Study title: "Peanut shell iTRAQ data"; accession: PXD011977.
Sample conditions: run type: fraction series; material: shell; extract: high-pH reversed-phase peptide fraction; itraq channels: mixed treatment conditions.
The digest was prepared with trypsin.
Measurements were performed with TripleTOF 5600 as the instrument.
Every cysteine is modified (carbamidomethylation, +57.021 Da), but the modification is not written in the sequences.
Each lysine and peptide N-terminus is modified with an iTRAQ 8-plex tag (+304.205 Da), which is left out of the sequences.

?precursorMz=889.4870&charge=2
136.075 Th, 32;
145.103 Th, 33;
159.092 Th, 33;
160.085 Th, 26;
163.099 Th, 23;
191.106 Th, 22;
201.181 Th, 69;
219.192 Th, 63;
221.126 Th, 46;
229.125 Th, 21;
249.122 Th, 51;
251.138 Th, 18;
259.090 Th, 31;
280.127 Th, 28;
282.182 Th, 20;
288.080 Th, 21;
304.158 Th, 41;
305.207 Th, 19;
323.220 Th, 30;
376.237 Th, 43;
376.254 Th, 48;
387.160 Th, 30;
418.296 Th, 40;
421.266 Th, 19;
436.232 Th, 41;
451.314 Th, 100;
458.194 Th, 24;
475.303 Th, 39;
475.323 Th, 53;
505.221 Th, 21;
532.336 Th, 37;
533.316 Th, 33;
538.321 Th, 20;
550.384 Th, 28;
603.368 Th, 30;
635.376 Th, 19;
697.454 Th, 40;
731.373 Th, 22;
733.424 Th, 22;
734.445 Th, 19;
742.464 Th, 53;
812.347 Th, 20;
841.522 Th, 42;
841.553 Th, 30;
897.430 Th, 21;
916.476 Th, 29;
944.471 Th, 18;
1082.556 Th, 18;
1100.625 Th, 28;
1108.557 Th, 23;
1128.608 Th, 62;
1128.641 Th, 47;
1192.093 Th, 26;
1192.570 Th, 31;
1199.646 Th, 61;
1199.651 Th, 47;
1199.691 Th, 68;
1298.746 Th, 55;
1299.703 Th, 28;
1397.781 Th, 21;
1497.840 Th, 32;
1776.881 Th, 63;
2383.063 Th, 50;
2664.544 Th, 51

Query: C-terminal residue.
Asparagine, written N.

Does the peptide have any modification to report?
None.

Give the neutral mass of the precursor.
The calculation (m/z − 1.00728) × 2 returns 1776.959 Da.

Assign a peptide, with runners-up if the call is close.
AVGPIVDGDAVVTFN (very strong)

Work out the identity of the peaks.
mz,ion
280.127,y2
376.254,b1
475.323,b2
532.336,b3
742.464,b5
841.553,b6
1100.625,a9
1128.608,b9
1199.651,b10
1298.746,b11
1397.781,b12

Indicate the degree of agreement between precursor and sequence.
Against the calculated m/z of 889.4855, the error is +1.7 ppm.

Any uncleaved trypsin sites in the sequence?
Zero missed sites.

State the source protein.
2,3-bisphosphoglycerate-independent phosphoglycerate mutase (Ahy_A04g018609, A0A445DE35), residues 271 to 285; it is shared, with other genes numbering 1.

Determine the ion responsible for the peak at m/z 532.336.
The annotation at m/z 532.336 is b3, which stands for the first 3 residues (AVG), charge 1+.